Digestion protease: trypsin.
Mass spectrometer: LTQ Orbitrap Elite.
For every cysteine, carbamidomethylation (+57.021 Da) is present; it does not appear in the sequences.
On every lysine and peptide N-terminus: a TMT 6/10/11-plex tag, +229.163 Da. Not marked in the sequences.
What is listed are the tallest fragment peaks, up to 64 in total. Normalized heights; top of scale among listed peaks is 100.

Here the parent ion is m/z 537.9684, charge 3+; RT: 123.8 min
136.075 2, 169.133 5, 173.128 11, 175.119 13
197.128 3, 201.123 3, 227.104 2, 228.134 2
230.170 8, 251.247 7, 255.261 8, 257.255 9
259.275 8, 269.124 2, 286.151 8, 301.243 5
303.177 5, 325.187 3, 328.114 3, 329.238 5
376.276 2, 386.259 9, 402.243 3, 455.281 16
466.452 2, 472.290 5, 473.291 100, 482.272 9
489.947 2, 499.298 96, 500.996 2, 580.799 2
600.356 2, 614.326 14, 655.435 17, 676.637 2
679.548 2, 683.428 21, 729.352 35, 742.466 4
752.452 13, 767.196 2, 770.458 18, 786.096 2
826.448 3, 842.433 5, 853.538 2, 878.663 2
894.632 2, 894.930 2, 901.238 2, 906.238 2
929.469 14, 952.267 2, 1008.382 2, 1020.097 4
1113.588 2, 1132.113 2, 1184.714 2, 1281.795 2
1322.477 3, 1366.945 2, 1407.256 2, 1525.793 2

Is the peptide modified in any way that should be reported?
None.

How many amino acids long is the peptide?
13 residues in total.

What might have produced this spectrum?
VGSPLSIDDPVQR
P(correct): 99%

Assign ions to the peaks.
473.29 b3+ | 499.30 y4+ | 729.35 y6+ | 683.43 b5+ | 770.46 b6+ | 655.44 a5+ | 455.28 b3-H2O+ | 929.47 y8+ | 614.33 y5+ | 752.45 b6-H2O+ | 175.12 y1+ | 173.13 internal LS-CO | 386.26 b2+ | 482.27 y4-NH3+ | 286.15 y2-NH3+ | 230.17 whole tag | 329.24 b1+ | 169.13 internal PV-CO | 301.24 a1+ | 303.18 y2+ | 842.43 y7+ | 742.47 a6+ | 325.19 internal PVQ | 197.13 internal PV | 201.12 internal LS | 402.24 y3+ | 328.11 internal DDP | 228.13 internal VQ | 1113.59 b9+

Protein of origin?
Mitochondria-eating protein (MGAL_10B062351, A0A8B6E895), residues 303 to 315.

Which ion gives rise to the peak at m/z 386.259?
mz=386.259; ion=b2+; description=the first 2 residues (VG), charge 1+

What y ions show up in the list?
y1, y2, y3, y4, y5, y6, y7 and y8.